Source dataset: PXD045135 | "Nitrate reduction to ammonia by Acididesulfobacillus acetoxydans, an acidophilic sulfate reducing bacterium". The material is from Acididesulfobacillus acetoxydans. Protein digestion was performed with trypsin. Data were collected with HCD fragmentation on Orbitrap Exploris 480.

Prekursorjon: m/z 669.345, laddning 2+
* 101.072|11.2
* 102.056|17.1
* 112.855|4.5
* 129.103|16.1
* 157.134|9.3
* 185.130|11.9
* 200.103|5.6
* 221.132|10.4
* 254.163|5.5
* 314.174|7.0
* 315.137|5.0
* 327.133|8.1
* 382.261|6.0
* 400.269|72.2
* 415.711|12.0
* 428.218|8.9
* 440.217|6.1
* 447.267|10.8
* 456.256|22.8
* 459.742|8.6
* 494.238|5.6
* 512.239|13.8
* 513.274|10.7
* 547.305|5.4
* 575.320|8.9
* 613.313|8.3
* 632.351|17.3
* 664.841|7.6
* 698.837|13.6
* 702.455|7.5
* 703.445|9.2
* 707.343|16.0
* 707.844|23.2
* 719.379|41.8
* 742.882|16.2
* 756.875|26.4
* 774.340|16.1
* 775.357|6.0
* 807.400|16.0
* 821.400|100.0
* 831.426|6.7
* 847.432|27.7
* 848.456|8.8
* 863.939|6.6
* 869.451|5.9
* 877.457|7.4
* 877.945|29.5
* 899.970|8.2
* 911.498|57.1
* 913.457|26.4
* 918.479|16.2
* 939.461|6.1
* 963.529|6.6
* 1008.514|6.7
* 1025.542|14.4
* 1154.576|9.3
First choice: QIYAVGSNAESAK
Conf.: 0.45
Next best: none
Measured neutral mass: 1336.675 Da
Assigned peaks: b7 = 719.379, b6 = 632.351, E immonium = 102.056, y1-H2O = 129.103, a1 = 101.072, b5 = 575.320